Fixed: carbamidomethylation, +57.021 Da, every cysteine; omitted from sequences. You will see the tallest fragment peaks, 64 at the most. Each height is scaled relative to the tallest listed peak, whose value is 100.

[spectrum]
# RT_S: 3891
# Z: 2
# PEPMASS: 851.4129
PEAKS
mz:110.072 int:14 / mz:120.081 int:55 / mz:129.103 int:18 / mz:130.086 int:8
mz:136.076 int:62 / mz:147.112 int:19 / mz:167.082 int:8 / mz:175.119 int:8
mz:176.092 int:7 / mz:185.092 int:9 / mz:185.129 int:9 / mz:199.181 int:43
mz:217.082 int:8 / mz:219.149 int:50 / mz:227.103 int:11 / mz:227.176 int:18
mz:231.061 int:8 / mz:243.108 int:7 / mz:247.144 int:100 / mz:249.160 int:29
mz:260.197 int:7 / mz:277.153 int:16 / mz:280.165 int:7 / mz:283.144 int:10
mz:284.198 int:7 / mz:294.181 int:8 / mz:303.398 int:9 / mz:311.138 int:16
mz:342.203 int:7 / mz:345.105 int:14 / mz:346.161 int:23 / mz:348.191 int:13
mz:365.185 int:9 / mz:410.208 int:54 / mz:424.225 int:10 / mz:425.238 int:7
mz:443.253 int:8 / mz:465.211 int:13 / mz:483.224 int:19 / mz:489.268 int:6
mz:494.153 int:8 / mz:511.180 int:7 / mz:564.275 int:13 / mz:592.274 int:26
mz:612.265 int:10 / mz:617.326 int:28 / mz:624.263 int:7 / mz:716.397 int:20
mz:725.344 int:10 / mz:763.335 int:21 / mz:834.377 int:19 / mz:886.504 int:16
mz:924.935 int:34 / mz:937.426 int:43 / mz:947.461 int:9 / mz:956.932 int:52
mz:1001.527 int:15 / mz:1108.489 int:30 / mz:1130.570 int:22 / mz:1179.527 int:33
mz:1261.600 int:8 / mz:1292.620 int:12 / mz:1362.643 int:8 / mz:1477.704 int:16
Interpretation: VFYLAGNPDIEHPET 99%
PTMs: none | Chemical formula: C78H112N18O25 | Calculated mass: 1700.8046 Da | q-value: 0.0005 | Specificity: one end was not made by the enzyme | Order taken from the database: V1-F2, G6-N7, P8-D9, P13-T15
Marked peaks: H immonium (110.072), F immonium (120.081), Y immonium (136.076), int(LA) (185.129), a2 (219.149), int(PE) (227.103), int(AGN) (243.108), b2 (247.144), int(YL-CO) (249.160), int(YL) (277.153), int(FY-CO) (283.144), int(FY) (311.138), y3 (346.161), int(YLA) (348.191), b3 (410.208), int(FYL) (424.225), y4-H2O (465.211), y4 (483.224), int(PDIEH) (592.274), y5 (612.265), y6 (725.344), y8 (937.426), y10 (1108.489), y11 (1179.527), y12 (1292.620)

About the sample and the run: Proteins were digested with trypsin. Acquired with HCD fragmentation.